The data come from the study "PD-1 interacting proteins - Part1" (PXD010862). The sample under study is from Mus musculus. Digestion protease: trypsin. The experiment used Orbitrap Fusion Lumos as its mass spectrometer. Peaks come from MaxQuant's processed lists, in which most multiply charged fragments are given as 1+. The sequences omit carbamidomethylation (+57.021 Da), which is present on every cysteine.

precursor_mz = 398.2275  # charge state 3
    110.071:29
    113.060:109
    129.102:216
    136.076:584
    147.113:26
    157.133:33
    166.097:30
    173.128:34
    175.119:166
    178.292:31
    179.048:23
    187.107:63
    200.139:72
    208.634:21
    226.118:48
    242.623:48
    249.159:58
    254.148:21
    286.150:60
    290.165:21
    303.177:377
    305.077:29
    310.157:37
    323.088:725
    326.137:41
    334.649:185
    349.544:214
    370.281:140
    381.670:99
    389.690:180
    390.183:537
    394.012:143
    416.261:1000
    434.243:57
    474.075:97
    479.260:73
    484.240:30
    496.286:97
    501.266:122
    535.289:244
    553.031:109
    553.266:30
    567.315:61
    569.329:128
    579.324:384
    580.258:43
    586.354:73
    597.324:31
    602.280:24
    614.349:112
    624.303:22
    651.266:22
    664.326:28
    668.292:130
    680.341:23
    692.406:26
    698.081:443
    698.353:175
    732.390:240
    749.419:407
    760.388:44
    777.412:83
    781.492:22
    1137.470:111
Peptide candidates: {"KKEDLYLQR": 0.99}
Error: -0.4 ppm
Source protein: Structural maintenance of chromosomes protein 4 (Smc4, Q8CG47)
Residues: 1096-1104
Order not shown by the fragments: E3-D4
Fragment assignments: 129.10 is b2 2+; 136.08 is imm Y; 175.12 is y1; 208.63 is y3 2+; 242.62 is b4-NH3 2+; 286.15 is y2-NH3; 290.17 is y4 2+; 303.18 is y2; 416.26 is y3; 484.24 is b4-NH3; 501.27 is b4; 579.32 is y4; 586.35 is a5; 597.32 is b5-NH3; 614.35 is b5; 692.41 is y5; 749.42 is a6; 760.39 is b6-NH3; 777.41 is b6